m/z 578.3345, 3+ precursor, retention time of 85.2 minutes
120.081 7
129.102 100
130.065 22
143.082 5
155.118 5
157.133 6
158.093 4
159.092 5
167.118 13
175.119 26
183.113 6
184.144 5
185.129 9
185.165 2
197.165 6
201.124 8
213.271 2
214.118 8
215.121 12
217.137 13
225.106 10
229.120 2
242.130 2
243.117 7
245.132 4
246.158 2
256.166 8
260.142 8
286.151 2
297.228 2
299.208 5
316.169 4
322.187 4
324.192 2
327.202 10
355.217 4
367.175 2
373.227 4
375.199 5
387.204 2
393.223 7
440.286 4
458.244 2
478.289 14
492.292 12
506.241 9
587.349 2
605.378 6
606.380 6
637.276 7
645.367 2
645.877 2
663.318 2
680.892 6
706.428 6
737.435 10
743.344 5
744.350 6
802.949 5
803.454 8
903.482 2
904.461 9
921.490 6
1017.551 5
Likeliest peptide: KMIAAALLGALSDRFR (confidence 0.99)
Modified residues: none
Chemical formula: C77H133N23O20S
Matched intensity: 34%
Backbone bonds with an ion: 8 of 15
From protein: Large ribosomal subunit protein uL4 (rplD, A0A4Y4B138)
Position in protein: 108-123
Order taken from the database: A5-L8, G9-D13
Identified fragments:
120.081: Imm-F
158.093: y1-NH3
175.119: y1
214.118: internal-AAA
242.130: b2-H2O
243.117: b2-NH3
256.166: internal-IAA
260.142: b2
316.169: internal-MIA
322.187: y2
327.202: internal-IAAA
355.217: b3-H2O
373.227: b3
387.204: internal-MIAA
478.289: y3
645.367: y12²⁺
663.318: y5-NH3
680.892: y13²⁺
737.435: y14²⁺
802.949: y15²⁺
803.454: y15²⁺+i
903.482: y8-H2O
904.461: y8-NH3
921.490: y8
1017.551: y9-NH3
Probably mixed in: TGAHFTAGPWTLVFAR, charge 3, m/z 577.97; its peaks: y2 246.158, b4 367.175, y3 393.223, y4 492.292, y5 605.378, y6 706.428, b8 743.344

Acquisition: Sample species: Microbacterium sp. Digestion: trypsin. Instrument: Q Exactive HF.